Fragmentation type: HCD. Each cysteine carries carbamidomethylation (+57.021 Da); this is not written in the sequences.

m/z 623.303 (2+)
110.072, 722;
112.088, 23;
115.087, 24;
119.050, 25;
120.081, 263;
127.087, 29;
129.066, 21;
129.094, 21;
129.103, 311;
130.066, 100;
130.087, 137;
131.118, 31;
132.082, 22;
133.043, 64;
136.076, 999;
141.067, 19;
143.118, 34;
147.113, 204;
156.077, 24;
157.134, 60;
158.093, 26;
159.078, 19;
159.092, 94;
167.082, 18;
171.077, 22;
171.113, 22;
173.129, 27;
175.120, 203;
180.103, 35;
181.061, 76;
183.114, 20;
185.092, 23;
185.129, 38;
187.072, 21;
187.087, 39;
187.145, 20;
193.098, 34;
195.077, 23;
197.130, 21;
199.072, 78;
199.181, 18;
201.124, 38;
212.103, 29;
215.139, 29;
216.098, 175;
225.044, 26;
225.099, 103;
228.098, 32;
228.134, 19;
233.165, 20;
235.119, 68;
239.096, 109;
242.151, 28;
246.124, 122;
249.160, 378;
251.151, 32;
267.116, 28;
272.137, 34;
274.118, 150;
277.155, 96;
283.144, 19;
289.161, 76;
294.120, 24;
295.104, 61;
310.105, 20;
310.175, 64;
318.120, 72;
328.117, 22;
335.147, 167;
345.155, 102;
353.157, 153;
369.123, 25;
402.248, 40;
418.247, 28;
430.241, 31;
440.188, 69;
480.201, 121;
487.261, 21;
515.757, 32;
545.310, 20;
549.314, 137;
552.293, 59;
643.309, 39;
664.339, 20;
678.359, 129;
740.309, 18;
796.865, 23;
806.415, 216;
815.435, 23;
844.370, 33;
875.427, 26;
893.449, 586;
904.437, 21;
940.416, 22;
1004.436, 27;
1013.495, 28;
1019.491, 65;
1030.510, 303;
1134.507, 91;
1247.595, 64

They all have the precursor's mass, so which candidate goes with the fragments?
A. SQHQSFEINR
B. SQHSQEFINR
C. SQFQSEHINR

SQHSQEFINR (B). Matched fragment ions of the b and y series: 10 for A, 13 for B and 7 for C.

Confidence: high, 99%
Matched peaks:
m/z 110.072: immonium H
m/z 112.088: immonium R-NH3
m/z 120.081: immonium F
m/z 158.093: y1-NH3
m/z 175.120: y1
m/z 199.072: b2-NH3
m/z 216.098: b2
m/z 225.099: internal HS
m/z 228.134: internal IN
m/z 272.137: y2-NH3
m/z 289.161: y2
m/z 335.147: b3-H2O
m/z 353.157: b3
m/z 402.248: y3
m/z 440.188: b4
m/z 515.757: y8(2+)
m/z 549.314: y4
m/z 678.359: y5
m/z 806.415: y6
m/z 844.370: b7
m/z 875.427: y7-H2O
m/z 893.449: y7
m/z 940.416: b8-NH3
m/z 1013.495: y8-NH3
m/z 1030.510: y8